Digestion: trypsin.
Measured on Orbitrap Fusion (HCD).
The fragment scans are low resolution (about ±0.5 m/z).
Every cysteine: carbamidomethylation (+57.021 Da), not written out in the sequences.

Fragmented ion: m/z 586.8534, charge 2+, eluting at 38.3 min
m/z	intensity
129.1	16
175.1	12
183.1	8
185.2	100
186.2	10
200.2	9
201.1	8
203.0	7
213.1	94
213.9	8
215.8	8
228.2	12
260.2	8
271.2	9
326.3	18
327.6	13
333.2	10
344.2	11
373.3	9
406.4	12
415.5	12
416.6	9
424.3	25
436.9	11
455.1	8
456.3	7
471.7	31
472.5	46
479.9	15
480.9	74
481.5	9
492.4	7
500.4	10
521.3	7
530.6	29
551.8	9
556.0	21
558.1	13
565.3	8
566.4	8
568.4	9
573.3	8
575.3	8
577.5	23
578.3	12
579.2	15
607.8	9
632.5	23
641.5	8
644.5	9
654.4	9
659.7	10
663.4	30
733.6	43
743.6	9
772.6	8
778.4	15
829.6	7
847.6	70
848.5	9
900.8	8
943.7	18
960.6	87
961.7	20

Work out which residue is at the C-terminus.
It is arginine (R).

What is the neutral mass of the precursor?
Applying (m/z − 1.00728) × 2 yields 1171.692 Da.

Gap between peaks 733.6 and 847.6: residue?
The gap is 114.0, which matches asparagine (N), residue mass 114.0.

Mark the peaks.
175.1,y1
632.5,y5
733.6,y6
847.6,y7
424.3,y7++
960.6,y8
480.9,y8++
530.6,y9++
213.1,b2
326.3,b3
829.6,y7-H2O
521.3,y9-H2O++
185.2,a2
848.5,y7 isotope
961.7,y8 isotope

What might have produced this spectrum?
  LVINTTDLKR [0.99]

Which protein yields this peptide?
Putative lipase/esterase (TK0001_2585, A0A1P8QSG2), residues 214 to 223 (shared; other genes: 1).